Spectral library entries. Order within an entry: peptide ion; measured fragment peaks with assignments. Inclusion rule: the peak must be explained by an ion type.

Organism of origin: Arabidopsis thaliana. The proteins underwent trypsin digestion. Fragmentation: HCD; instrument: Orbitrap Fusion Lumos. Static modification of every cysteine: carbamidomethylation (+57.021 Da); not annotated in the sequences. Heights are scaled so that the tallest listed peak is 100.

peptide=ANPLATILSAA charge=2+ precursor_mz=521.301
143.082 15 y(2)-H2O
161.092 87 y(2)
169.061 40 b(2)-NH3
186.088 100 b(2)
248.125 47 y(3)
282.182 35 int PLA
283.141 20 b(3)
361.209 14 y(4)
368.230 15 a(4)
383.230 21 int PLAT
396.225 26 b(4)
450.237 17 b(5)-NH3
467.262 23 b(5)
474.294 12 y(5)
496.314 31 int PLATI
550.300 31 b(6)-H2O
568.310 34 b(6)
609.398 18 int PLATIL
663.383 57 b(7)-H2O
681.395 23 b(7)
Match probability: 0.99

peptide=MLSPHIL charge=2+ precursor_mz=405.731
104.053 64 M immonium
110.072 15 H immonium
132.102 2 y(1)
157.098 7 int SP-CO
185.092 2 int SP
201.124 5 int LS
207.124 4 int PH-CO
217.137 100 a(2)
223.156 24 int HI-CO
227.176 2 y(2)-H2O
235.119 32 int PH
245.133 11 b(2)
245.187 5 y(2)
251.151 37 int HI
304.141 14 int SPH-H2O
322.152 24 int SPH
332.166 2 b(3)
348.204 8 int PHI
382.246 37 y(3)
435.236 20 int LSPH
479.299 19 y(4)
548.320 10 y(5)-H2O
566.331 9 y(5)
661.404 4 y(6)-H2O
679.415 5 y(6)
Match probability: 0.99

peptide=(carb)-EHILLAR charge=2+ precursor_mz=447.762
102.055 7 E immonium
110.072 45 H immonium
158.093 7 y(1)-NH3
175.119 47 y(1)
246.157 10 y(2)
310.116 49 b(2)
359.241 25 y(3)
361.738 58 y(6)(2+)
439.246 11 precursor-NH3(2+)
472.325 100 y(4)
585.410 84 y(5)
722.463 6 y(6)
Match probability: 0.90

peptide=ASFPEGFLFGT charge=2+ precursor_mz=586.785
120.066 23 y(1)
120.081 100 F immonium
131.082 4 a(2)
159.077 55 b(2)
177.088 26 y(2)
284.126 13 int PEG
288.136 16 b(3)-H2O
306.147 26 b(3)
318.183 10 int GFL
324.158 7 y(3)
403.200 11 b(4)
419.232 5 y(4)-H2O
431.196 16 int FPEG
544.281 14 int PEGFL
623.324 4 y(6)-H2O
691.348 13 int PEGFLF
718.326 4 b(7)-H2O
736.335 4 b(7)
831.408 5 b(8)-H2O
849.420 9 b(8)
867.430 5 y(8)
Match probability: 0.99

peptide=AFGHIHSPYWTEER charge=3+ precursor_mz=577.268
159.091 36 W immonium
175.118 36 y(1)
191.117 53 a(2)
219.113 13 b(2)
304.162 26 y(2)
308.172 15 int GHI
332.169 16 b(6)(2+)
375.686 17 b(7)(2+)
413.195 14 b(4)
433.205 14 y(3)
490.726 16 y(7)(2+)
526.273 13 b(5)
534.253 72 y(4)
663.333 17 b(6)
720.334 100 y(5)
732.358 14 b(7)-H2O
747.352 17 y(12)-H2O(2+)
750.366 25 b(7)
756.357 25 y(12)(2+)
883.395 48 y(6)
980.446 52 y(7)
1067.477 20 y(8)
1204.541 20 y(9)
Match probability: 0.90